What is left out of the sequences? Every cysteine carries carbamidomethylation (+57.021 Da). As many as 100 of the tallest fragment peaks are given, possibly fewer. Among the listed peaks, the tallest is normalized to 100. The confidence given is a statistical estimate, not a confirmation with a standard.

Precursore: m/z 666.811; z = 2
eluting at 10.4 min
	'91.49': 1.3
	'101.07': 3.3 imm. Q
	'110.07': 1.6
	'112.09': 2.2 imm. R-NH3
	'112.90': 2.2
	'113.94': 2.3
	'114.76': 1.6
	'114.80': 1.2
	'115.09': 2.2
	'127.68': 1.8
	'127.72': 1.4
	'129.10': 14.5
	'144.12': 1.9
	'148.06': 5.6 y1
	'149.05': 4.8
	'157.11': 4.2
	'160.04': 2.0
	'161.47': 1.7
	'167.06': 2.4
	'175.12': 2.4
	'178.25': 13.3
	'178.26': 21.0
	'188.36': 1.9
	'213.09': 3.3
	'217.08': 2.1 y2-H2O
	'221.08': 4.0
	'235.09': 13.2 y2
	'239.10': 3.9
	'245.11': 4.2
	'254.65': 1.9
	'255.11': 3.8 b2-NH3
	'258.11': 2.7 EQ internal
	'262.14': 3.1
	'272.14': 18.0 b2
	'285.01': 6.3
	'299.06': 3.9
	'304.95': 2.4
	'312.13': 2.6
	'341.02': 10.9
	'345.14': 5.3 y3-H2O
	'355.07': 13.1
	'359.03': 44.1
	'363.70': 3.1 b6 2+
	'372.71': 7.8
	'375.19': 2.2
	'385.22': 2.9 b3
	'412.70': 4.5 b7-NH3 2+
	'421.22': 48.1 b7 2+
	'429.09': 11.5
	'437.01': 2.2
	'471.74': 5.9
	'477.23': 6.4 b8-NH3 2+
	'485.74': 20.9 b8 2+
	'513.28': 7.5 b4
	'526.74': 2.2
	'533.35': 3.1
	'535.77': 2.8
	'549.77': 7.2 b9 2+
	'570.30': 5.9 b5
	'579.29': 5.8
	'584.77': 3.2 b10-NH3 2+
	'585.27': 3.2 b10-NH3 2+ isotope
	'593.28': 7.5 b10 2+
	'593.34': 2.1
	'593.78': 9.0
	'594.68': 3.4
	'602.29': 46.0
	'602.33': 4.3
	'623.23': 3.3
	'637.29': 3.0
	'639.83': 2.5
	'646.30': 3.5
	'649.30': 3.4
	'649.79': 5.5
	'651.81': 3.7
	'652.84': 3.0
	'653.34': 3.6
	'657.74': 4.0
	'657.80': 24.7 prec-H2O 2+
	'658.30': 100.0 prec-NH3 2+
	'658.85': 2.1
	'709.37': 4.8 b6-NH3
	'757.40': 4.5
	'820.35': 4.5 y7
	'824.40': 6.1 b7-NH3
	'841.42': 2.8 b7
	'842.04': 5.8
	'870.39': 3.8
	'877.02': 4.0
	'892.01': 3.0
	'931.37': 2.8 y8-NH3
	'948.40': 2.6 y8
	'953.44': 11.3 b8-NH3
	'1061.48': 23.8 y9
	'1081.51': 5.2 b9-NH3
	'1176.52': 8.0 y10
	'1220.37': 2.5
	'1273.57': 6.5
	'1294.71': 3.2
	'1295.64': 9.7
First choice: RDLQGRDEQSE, 99%
PTMs: none; Formula: C51H85N19O23; Theoretical neutral mass: 1331.6066 Da; Bond coverage: 10 of 10; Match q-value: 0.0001; Taxon: Homo sapiens; Measured neutral mass: 1331.607 Da; Order taken from the database: none

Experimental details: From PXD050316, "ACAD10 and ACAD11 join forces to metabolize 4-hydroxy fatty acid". The sample comes from Homo sapiens. Sample conditions: material: cell lysate affinity pull-down; extract: anti-HA pull-down. Proteolysis was carried out with Glu-C. Instrument and fragmentation method: Orbitrap Fusion Lumos, HCD.